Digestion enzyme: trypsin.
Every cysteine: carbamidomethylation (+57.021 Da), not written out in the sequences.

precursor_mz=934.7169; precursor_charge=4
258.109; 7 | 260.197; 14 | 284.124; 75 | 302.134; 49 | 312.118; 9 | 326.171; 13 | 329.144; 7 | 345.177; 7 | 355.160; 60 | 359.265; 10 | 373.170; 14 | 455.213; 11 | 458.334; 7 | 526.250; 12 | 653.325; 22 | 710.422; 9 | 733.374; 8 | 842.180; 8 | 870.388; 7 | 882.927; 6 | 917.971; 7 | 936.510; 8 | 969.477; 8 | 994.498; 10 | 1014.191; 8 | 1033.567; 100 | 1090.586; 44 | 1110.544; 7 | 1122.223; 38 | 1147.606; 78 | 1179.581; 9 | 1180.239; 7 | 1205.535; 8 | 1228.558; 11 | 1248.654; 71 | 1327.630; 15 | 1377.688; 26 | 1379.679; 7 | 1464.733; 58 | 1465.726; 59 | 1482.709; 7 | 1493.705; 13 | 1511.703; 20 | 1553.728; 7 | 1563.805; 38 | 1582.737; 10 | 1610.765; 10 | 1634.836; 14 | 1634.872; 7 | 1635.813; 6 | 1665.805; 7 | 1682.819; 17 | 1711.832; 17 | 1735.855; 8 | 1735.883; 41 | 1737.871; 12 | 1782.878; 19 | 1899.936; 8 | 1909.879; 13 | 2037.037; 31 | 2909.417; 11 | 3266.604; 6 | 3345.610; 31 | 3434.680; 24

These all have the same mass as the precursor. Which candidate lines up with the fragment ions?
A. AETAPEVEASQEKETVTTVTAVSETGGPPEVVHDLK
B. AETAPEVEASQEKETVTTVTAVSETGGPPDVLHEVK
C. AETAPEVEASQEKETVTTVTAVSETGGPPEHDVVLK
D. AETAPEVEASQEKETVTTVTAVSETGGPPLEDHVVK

Which one? C, AETAPEVEASQEKETVTTVTAVSETGGPPEHDVVLK. A count of matched b and y ions gives 19 for A, 17 for B, 21 for C and 17 for D.

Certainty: firm
Fragment annotation:
ion	m/z
y2 +LK	260.197
y3 +V	359.265
y4 +V	458.334
y6 +HD	710.422
y8 +PE	936.510
y9 +P	1033.567
y10 +G	1090.586
y11 +G	1147.606
y12 +T	1248.654
y13 +E	1377.688
y14 +S	1464.733
y15 +V	1563.805
y16 +A	1634.836
y17 +T	1735.883
y18++ +V	917.971
y20 +TT	2037.037
y28	2909.417
y31 +EVE	3266.604
y33 +AP	3434.680
b3 +AET	302.134
b4 +A	373.170
y32-H2O	3345.610
b3-H2O	284.124
b4-H2O	355.160
b15-H2O	1582.737
a4	345.177
QE internal	258.109
PEV internal	326.171
PEVE internal	455.213
PEVEA internal	526.250
y14 M+1	1465.726